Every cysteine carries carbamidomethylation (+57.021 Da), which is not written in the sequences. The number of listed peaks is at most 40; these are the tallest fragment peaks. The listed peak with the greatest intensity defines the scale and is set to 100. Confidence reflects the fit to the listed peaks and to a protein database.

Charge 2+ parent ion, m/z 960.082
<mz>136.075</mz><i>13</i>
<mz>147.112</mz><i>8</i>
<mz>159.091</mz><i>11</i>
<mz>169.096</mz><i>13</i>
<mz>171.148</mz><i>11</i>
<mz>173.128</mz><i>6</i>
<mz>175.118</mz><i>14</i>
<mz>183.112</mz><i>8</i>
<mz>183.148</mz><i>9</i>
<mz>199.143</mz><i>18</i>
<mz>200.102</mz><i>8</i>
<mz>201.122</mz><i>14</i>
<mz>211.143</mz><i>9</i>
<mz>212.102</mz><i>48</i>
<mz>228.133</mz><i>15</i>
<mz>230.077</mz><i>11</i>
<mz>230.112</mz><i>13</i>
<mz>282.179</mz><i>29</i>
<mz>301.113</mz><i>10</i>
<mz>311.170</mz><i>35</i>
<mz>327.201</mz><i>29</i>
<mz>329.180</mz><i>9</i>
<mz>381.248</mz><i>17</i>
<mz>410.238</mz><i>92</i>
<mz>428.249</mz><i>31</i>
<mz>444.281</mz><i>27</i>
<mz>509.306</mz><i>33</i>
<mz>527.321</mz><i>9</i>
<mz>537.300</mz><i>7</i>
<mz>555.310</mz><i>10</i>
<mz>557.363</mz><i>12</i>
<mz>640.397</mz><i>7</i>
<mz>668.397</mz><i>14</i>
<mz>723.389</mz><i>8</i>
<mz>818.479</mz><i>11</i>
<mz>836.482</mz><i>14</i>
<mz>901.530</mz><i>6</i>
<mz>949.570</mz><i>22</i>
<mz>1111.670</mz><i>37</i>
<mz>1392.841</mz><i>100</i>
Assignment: VVQTVPALPLSGSILPSIK
Probability correct: 99%
Modified residues: none | Calculated monoisotopic mass: 1918.1503 Da | Explained intensity: 81% | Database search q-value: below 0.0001 | Taxon: Phaeodactylum tricornutum | Precursor neutral mass: 1918.149 Da | Stretches of unproven order: P6-L8, P9-L10, S11-I14, P16-I18
Peak assignments: y1 = 147.112, y4 = 444.281, y5 = 557.363, y9 = 901.530, y11 = 1111.670, y14 = 1392.841, b2 = 199.143, b3 = 327.201, b4 = 428.249, b5 = 527.321, b4-H2O = 410.238, b5-H2O = 509.306, a2 = 171.148, int PA = 169.096, int TV-CO = 173.128, int TV-H2O = 183.112, int LP-CO = 183.148, int TV = 201.122, int LP = 211.143, int QT-H2O = 212.102, int VQ = 228.133, int QT = 230.112, int PAL = 282.179, int VQT-H2O = 311.170, int VQT = 329.180, int VPAL = 381.248, int PLSGSI = 555.310

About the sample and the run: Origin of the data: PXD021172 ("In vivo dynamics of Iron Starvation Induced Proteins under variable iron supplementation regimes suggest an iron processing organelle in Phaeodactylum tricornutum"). Material from Phaeodactylum tricornutum was analysed. Sample details: material: cells. Digest: trypsin. The instrument used was Q Exactive Plus.